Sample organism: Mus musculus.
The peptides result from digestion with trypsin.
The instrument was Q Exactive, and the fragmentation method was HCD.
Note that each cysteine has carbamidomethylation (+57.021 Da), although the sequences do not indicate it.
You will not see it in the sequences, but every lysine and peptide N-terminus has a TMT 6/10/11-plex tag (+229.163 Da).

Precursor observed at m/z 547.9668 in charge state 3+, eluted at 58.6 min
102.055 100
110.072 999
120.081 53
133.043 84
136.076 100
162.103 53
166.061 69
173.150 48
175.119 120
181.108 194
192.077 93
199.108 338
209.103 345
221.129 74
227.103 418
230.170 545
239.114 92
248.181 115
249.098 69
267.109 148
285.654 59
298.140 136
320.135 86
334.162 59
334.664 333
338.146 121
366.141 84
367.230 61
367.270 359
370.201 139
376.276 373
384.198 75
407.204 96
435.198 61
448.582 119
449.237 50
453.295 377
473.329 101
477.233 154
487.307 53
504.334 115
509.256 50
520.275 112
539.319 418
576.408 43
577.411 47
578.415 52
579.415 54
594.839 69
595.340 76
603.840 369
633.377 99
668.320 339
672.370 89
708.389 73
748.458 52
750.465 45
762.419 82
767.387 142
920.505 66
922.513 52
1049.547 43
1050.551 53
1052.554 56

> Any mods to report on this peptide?
No modifications to list.

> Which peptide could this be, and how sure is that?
{"HEGDVLEEQK": "99%"}

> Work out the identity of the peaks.
H immonium 110.07
intact tag 230.17
y1 376.28
b4 668.32
b4²⁺ 334.66
b5 767.39
y2 504.33
E immonium 102.06
y3 633.38
y4 762.42
b5²⁺ 384.20
b1 367.23
y2-NH3 487.31

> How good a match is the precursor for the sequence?
That is an error of +0.6 ppm, since the calculated m/z is 547.9665.

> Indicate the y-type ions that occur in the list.
y1, y2, y3 and y4.

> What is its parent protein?
Zinc finger protein 280D (Znf280d, Q68FE8), residues 319 to 328 (shared; other genes: 1).

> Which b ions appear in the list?
b1, b4 and b5.